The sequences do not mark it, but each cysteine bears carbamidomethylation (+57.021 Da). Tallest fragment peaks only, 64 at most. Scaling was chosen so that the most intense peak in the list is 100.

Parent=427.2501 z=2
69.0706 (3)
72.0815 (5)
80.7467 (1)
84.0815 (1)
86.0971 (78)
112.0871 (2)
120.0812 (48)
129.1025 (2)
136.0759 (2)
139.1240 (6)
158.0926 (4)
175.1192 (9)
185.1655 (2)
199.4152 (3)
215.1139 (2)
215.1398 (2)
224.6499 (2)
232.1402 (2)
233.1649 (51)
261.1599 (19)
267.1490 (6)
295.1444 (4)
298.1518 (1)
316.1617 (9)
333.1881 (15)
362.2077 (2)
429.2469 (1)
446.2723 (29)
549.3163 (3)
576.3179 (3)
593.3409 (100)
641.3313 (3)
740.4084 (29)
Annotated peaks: 86.0971 L/I immonium; 112.0871 R-NH3 immonium; 120.0812 F immonium; 158.0926 y(1)-NH3; 175.1192 y(1); 215.1139 y(2)-NH3; 215.1398 internal-IT; 232.1402 y(2); 233.1649 a(2); 261.1599 b(2); 267.1490 internal-FF-CO; 295.1444 internal-FF; 316.1617 y(3)-NH3; 333.1881 y(3); 362.2077 internal-FIT; 429.2469 y(4)-NH3; 446.2723 y(4); 576.3179 y(5)-NH3; 593.3409 y(5); 740.4084 y(6)
Rank 1: IFFITGR
Match probability: 99%
Runners-up: none
Mods: none | Chemical formula: C42H64N10O9 | Theoretical neutral mass: 852.4858 Da | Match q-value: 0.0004 | Source protein: Class B acid phosphatase (aphA, A0A0B7GUH3) | Observed mass: 852.486 Da | Order not shown by the fragments: none

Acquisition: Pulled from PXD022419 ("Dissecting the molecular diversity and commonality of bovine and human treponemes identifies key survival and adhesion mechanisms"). Conditions of this sample: organism: Treponema phagedenis; material: cell pellet. Proteins were cut into peptides with trypsin. Measurements were performed with Q Exactive as the instrument.